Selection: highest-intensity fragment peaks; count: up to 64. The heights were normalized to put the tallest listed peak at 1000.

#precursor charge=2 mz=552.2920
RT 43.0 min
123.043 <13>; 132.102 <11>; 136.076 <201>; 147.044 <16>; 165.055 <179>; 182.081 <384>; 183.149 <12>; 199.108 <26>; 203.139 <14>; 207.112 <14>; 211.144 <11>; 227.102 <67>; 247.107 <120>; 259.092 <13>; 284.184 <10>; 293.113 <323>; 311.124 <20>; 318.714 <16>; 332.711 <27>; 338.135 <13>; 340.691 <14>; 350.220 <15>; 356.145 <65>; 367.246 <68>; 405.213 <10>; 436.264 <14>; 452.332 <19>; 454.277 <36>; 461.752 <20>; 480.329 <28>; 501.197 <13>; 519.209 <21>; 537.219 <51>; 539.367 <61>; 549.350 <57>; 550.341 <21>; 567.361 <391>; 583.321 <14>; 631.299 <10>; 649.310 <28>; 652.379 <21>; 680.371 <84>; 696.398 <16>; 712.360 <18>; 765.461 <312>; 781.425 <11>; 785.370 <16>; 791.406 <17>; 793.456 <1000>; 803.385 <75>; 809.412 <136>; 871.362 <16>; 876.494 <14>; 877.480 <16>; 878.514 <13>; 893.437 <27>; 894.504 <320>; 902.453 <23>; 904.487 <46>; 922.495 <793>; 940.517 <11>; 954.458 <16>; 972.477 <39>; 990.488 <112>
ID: LPRISPEEY [99%]
Modified residues: none
Theoretical neutral mass: 1102.5659 Da
Precursor error: +3.2 ppm
Explained intensity: 83%
Backbone bonds with an ion: 8 of 8
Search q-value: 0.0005
From protein: Spatacsin (SPG11, Q96JI7)
Residues: 867-875
Taxon: Homo sapiens
Observed mass: 1102.569 Da
Peak annotations:
123.043 <13> (unknown); 132.102 <11> (unknown); 136.076 <201> (immonium Y); 147.044 <16> (unknown); 165.055 <179> (unknown); 182.081 <384> (y1); 183.149 <12> (a2); 199.108 <26> (internal PE-CO); 203.139 <14> (unknown); 207.112 <14> (unknown); 211.144 <11> (b2); 227.102 <67> (internal PE); 247.107 <120> (unknown); 259.092 <13> (internal EE); 284.184 <10> (b5(2+)); 293.113 <323> (y2-H2O); 311.124 <20> (y2); 318.714 <16> (unknown); 332.711 <27> (b6(2+)); 338.135 <13> (internal PEE-H2O); 340.691 <14> (unknown); 350.220 <15> (b3-NH3); 356.145 <65> (internal PEE); 367.246 <68> (b3); 405.213 <10> (unknown); 436.264 <14> (unknown); 452.332 <19> (a4); 454.277 <36> (internal PRIS); 461.752 <20> (b8(2+)); 480.329 <28> (b4); 501.197 <13> (unknown); 519.209 <21> (y4-H2O); 537.219 <51> (y4); 539.367 <61> (a5); 549.350 <57> (b5-H2O); 550.341 <21> (unknown); 567.361 <391> (b5); 583.321 <14> (unknown); 631.299 <10> (unknown); 649.310 <28> (unknown); 652.379 <21> (unknown); 680.371 <84> (internal PRISPE); 696.398 <16> (unknown); 712.360 <18> (unknown); 765.461 <312> (a7); 781.425 <11> (unknown); 785.370 <16> (unknown); 791.406 <17> (unknown); 793.456 <1000> (b7); 803.385 <75> (unknown); 809.412 <136> (unknown); 871.362 <16> (unknown); 876.494 <14> (unknown); 877.480 <16> (unknown); 878.514 <13> (unknown); 893.437 <27> (y7); 894.504 <320> (a8); 902.453 <23> (unknown); 904.487 <46> (b8-H2O); 922.495 <793> (b8); 940.517 <11> (unknown); 954.458 <16> (unknown); 972.477 <39> (y8-H2O); 990.488 <112> (y8)

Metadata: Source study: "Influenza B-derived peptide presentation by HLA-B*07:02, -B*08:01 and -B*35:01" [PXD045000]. Origin (species): Homo sapiens. The sample: strain: C1R.B*35:01; material: B-lymphoblastoid cells; genotype: transfected with HLA-B*35:01; treatment: uninfected; extract: HLA class I peptides immunopurified with W6/32 antibody; fraction: pool 7. The peptides were not produced by a protease digestion step. Source instrument: Q Exactive.